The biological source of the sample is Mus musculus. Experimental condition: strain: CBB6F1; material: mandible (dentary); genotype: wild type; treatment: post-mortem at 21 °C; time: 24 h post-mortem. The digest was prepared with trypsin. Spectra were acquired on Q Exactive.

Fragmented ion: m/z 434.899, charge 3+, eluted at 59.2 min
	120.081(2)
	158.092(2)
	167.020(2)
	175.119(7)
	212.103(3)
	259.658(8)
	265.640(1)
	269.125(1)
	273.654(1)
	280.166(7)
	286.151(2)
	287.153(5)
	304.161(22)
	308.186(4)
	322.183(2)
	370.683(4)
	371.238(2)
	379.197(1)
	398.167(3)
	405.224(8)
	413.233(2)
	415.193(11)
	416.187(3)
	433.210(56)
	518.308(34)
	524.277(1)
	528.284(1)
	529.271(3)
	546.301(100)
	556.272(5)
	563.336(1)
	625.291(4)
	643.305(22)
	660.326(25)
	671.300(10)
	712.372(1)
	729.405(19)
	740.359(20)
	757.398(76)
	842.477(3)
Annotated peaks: {"175.119": "y1 +R", "304.161": "y2 +E", "433.210": "y3 +E", "660.326": "y5 +NI", "546.301": "b4", "273.654": "b4²⁺", "322.183": "b5²⁺ +P", "757.398": "b6 +N", "379.197": "b6²⁺", "158.092": "y1-NH3", "286.151": "y2-H2O", "415.193": "y3-H2O", "643.305": "y5-NH3", "287.153": "b2-NH3", "416.187": "b3-NH3", "528.284": "b4-H2O", "529.271": "b4-NH3", "740.359": "b6-NH3", "370.683": "b6-NH3²⁺", "556.272": "b9-NH3²⁺", "405.224": "a3", "518.308": "a4", "729.405": "a6", "212.103": "int(PN)", "120.081": "F immonium"}
Best candidate: FRELPNIEER [confident]
Modifications: none | Formula: C57H91N17O18 | Explained intensity: 89% | Bonds covered: 6 of 9 | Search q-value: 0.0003 | Taxon: Mus musculus | Neutral mass: 1301.675 Da | Specificity: one end was not made by the enzyme | Order not fixed by the main ion series: F1-L4